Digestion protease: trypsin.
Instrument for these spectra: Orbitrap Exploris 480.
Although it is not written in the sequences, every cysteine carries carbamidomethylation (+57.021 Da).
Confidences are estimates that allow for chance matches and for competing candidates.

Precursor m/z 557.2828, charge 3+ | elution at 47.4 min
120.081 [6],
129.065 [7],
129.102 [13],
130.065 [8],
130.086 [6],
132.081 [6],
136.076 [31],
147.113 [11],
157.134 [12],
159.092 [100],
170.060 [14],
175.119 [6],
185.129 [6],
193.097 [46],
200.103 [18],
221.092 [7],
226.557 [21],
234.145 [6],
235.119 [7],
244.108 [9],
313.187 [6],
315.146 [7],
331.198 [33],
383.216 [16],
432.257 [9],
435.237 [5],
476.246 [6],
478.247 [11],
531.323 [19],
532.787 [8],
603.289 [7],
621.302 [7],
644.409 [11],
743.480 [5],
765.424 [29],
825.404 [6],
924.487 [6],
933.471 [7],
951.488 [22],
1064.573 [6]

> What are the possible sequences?
GYWGAALGEPHTVPSK, probability 0.99

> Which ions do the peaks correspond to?
int GA (129.07), y1-18 (129.10), y1-17 (130.09), Y immonium (136.08), y1 (147.11), int AL-28 (157.13), W immonium (159.09), int AL (185.13), a2 (193.10), int GAA (200.10), b2 (221.09), y2 (234.15), int PH (235.12), int WG (244.11), y3-18 (313.19), int WGA (315.15), y3 (331.20), y7(2+) (383.22), int PHTV (435.24), y9(2+) (476.25), y10(2+) (532.79), y7 (765.42), y9-18 (933.47), y9 (951.49), y10 (1064.57)

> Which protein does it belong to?
Small ribosomal subunit protein uS5 (DAEQUDRAFT_743903, A0A165SLD0, Daedalea quercina), residues 144 to 159; number of other genes with the same peptide: 1.